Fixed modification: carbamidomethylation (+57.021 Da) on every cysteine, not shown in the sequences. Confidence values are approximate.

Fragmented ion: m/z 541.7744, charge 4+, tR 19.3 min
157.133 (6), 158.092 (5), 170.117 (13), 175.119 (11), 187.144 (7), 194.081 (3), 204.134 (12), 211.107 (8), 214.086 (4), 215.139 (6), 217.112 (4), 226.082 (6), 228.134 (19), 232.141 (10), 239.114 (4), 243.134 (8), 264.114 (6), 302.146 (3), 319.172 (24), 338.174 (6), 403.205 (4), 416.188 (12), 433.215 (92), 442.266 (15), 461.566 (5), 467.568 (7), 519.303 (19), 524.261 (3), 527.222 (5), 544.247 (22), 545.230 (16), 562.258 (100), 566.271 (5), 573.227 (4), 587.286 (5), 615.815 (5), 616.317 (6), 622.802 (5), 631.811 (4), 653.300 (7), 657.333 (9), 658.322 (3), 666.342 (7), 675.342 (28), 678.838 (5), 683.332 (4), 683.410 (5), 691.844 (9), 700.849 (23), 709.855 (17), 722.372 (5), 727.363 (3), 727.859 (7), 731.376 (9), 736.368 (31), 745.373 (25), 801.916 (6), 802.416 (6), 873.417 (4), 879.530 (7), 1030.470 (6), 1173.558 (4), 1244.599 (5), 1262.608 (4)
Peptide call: VQK(hib)GSAIHHGETSALENSGR, 90%
Modifications: hydroxyisobutyrylation on K3
Chemical formula: C89H146N30O33
Calculated mass: 2163.0669 Da
Mass error: +0.8 ppm
Bond coverage: 11 of 19
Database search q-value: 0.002
Residues whose order the peaks leave open: V1-Q2, G4-E11
Matched peaks:
| m/z | ion |
|---|---|
| 158.09 | y1-NH3 |
| 175.12 | y1 |
| 211.11 | b2-NH3 |
| 215.14 | int LE-CO |
| 217.11 | y4²⁺ |
| 228.13 | b2 |
| 232.14 | y2 |
| 243.13 | int LE |
| 302.15 | y3-NH3 |
| 319.17 | y3 |
| 338.17 | y6²⁺ |
| 416.19 | y4-NH3 |
| 433.22 | y4 |
| 442.27 | b3 |
| 544.25 | y5-H2O |
| 545.23 | y5-NH3 |
| 562.26 | y5 |
| 615.82 | b11²⁺ |
| 616.32 | b11²⁺ iso1 |
| 657.33 | y6-H2O |
| 658.32 | y6-NH3 |
| 666.34 | b12²⁺ |
| 675.34 | y6 |
| 700.85 | b13-H2O²⁺ |
| 709.86 | b13²⁺ |
| 736.37 | b14-H2O²⁺ |
| 745.37 | b14²⁺ |
| 801.92 | b15²⁺ |
| 802.42 | b15²⁺ iso1 |

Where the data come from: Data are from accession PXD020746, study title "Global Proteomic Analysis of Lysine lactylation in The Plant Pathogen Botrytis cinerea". Sample details: organism: Botrytis cinerea; strain: B05.10; material: mycelium; genotype: wild type; medium: YEPD; extract: anti-lactyllysine enriched tryptic peptides. The peptides result from digestion with trypsin. Instrument used: Q Exactive HF. Fragmentation used: HCD.